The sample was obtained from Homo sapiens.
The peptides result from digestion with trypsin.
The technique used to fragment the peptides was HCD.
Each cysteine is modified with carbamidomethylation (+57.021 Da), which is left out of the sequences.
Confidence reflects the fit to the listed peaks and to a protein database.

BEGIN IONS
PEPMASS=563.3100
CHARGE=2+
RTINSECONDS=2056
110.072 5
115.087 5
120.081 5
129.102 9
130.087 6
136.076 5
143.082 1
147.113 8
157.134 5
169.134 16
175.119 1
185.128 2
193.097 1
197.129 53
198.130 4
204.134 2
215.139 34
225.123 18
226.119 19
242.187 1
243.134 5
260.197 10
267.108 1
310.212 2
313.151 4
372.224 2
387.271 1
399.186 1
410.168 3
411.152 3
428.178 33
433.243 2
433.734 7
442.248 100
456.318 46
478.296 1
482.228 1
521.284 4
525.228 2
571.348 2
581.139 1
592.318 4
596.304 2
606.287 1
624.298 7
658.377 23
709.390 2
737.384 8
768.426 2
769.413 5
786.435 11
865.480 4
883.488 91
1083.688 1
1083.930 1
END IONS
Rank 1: [Acetyl]-SLPQSDPVLK (confidence 90%)
Modified residues: acetylation on the N-terminus
Theoretical neutral mass: 1124.6077 Da
Cleavages seen: 7 of 9
Source protein: Glyoxalase domain-containing protein 4 (GLOD4, Q9HC38)
Residues: 146-155
Neutral mass: 1124.605 Da
Labelled peaks:
442.25  y8^2
883.49  y8
197.13  int. PV
456.32  y4
215.14  a2
428.18  int. PQSD
658.38  y6
226.12  int. PQ
225.12  b2-18
169.13  int. PV-28
786.44  y7
260.20  y2
129.10  y1-18
147.11  y1
433.73  y8-17^2
624.30  int. PQSDPV
130.09  y1-17
769.41  y7-17
243.13  b2
198.13  int. PV M+1
865.48  y8-18
313.15  int. PQS
525.23  int. PQSDP
433.24  y8-18^2
768.43  y7-18
571.35  y5
310.21  int. PVL
399.19  int. SDPV
242.19  y2-18